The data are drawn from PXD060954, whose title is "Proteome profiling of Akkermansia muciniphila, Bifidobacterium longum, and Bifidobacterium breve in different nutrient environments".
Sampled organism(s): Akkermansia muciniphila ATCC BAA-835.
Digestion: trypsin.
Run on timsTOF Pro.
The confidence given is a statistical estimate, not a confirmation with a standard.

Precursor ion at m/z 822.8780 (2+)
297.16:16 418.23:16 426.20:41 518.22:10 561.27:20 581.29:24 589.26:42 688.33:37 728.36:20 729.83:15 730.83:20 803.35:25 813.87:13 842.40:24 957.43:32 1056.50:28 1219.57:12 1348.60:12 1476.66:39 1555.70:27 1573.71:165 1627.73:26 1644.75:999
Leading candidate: APQEYVDNFYGDVK
P(correct): 99%
Not ruled out: none close
Elemental formula: C75H105N17O25
Theoretical neutral mass: 1643.7468 Da
Mass error: -3.2 ppm
Share of listed intensity explained: 97%
Bonds covered: 10 of 13
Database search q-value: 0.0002
From protein: Thioredoxin domain (Amuc_0147, B2ULU7)
Protein positions: 174-187
Taxon: Akkermansia muciniphila
Measured neutral mass: 1643.741 Da
Ions assigned: 1644.75 (precursor) | 1573.71 (y13) | 589.26 (b5) | 426.20 (b4) | 1476.66 (y12) | 688.33 (b6) | 957.43 (y8) | 1056.50 (y9) | 1555.70 (y13-H2O) | 803.35 (b7) | 842.40 (y7) | 581.29 (y5) | 728.36 (y6) | 561.27 (a5) | 297.16 (b3) | 418.23 (y4) | 729.83 (y12-H2O^2) | 813.87 (precursor-H2O^2) | 1348.60 (y11) | 1219.57 (y10)